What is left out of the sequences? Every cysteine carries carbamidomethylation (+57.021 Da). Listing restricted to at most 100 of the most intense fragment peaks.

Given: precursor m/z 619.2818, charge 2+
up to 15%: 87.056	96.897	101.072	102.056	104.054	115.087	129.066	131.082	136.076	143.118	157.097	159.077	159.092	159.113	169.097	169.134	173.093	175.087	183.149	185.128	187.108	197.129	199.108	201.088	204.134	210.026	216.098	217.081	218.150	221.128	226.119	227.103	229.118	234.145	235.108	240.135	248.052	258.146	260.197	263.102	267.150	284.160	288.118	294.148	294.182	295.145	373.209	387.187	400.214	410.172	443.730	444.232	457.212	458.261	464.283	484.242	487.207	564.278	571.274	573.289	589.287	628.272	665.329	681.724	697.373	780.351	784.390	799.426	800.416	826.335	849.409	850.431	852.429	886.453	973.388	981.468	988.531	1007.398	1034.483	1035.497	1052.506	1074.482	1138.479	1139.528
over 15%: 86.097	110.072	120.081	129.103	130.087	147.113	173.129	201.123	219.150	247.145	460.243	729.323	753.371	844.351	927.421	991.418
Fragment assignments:
* 147.113 = y1+
* 294.148 = y2+
* 457.212 = y3+
* 628.272 = y5+
* 729.323 = y6+
* 844.351 = y7+
* 991.418 = y8+
* 1138.479 = y9+
* 247.145 = b2+
* 129.103 = y1-H2O+
* 130.087 = y1-NH3+
* 564.278 = y5-CH4SO+
* 665.329 = y6-CH4SO+
* 780.351 = y7-CH4SO+
* 826.335 = y7-H2O+
* 927.421 = y8-CH4SO+
* 487.207 = y8-H2O++
* 219.150 = a2+
* 410.172 = int FFD
* 87.056 = imm N
* 104.054 = imm M
* 120.081 = imm F
* 136.076 = imm Y
Likeliest peptide: VFFDTGNYM(ox)K
Match probability: 99%
Modified residues: oxidation on M9
Calculated monoisotopic mass: 1236.5485 Da
Matched intensity: 48%
Backbone bonds with an ion: 8 of 9
Protein: UDP-glucuronosyltransferase (Ugt1a5, B2RT14)
Position in protein: 94-103
Measured neutral mass: 1236.549 Da
Order not fixed by the main ion series: G6-N7

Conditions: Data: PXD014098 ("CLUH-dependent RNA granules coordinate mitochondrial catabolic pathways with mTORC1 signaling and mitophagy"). In terms of species, the sample is from Mus musculus. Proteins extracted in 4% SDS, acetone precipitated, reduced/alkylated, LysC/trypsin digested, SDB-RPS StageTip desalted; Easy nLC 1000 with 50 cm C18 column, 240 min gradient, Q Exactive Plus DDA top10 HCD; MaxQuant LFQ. Experimental condition: material: primary hepatocytes; genotype: liver-specific Cluh knockout. The protease used was trypsin. Which fragmentation method? HCD.